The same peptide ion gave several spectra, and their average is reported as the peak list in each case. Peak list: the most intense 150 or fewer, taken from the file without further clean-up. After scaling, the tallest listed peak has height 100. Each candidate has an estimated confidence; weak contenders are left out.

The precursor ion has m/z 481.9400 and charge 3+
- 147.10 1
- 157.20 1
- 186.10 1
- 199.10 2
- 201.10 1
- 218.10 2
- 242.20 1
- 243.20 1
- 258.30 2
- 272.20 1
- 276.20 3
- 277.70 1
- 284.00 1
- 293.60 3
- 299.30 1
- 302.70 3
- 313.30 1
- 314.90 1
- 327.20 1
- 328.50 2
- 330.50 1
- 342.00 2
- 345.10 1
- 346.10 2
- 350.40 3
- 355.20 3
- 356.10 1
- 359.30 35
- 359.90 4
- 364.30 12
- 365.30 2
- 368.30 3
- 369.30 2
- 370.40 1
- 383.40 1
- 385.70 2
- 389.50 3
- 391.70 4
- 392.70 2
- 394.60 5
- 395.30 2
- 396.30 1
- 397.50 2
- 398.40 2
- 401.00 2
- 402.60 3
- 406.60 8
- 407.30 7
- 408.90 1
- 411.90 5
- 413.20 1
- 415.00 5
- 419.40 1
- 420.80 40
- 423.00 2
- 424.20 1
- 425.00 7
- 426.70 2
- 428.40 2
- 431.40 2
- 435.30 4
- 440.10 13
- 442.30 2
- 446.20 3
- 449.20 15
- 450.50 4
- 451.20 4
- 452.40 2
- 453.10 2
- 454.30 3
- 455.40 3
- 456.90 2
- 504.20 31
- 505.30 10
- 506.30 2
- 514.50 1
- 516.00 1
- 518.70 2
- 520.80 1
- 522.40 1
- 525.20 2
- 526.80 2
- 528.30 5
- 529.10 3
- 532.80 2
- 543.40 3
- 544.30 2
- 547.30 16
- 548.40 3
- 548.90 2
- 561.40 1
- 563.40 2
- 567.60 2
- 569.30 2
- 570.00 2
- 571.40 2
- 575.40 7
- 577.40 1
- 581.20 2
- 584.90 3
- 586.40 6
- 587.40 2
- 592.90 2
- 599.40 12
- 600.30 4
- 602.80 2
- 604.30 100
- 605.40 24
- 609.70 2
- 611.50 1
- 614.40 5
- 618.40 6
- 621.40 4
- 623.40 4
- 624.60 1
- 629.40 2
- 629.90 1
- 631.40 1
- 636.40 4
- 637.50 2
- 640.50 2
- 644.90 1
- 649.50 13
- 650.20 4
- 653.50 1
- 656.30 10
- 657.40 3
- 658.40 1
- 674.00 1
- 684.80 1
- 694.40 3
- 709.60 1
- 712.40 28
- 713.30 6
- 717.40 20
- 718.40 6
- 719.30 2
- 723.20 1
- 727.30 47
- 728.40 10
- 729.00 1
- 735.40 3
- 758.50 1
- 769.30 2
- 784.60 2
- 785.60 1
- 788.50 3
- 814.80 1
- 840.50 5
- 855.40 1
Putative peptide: KPTSELAIGASLEK
Chance of being right: 99%
PTMs: none
Molecular formula: C63H110N16O22
Calculated monoisotopic mass: 1442.7981 Da
Intensity explained: 50%
From protein: Probable proteasome subunit alpha type-2 (pre8, O94579)
Residues: 50-63
Protein's organism: Schizosaccharomyces pombe
Residues whose order the peaks leave open: K1-E5, A10-S11, E13-K14
Marked peaks:
m/z 276.20: y2
m/z 359.30: y7^2
m/z 364.30: b7^2
m/z 420.80: b8^2
m/z 449.20: b9^2
m/z 451.20: y9^2
m/z 528.30: b11^2
m/z 547.30: y5
m/z 548.40: y5+i
m/z 604.30: y6
m/z 605.40: y6+i
m/z 649.50: b13^2 or y13-18^2
m/z 656.30: b6
m/z 657.40: b6+i
m/z 717.40: y7
m/z 718.40: y7+i
m/z 727.30: b7
m/z 728.40: b7+i
m/z 788.50: y8
m/z 840.50: b8

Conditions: Sample source (organism): Schizosaccharomyces pombe. Fragmentation = CID. Expect fragment mass errors of up to 0.5 m/z.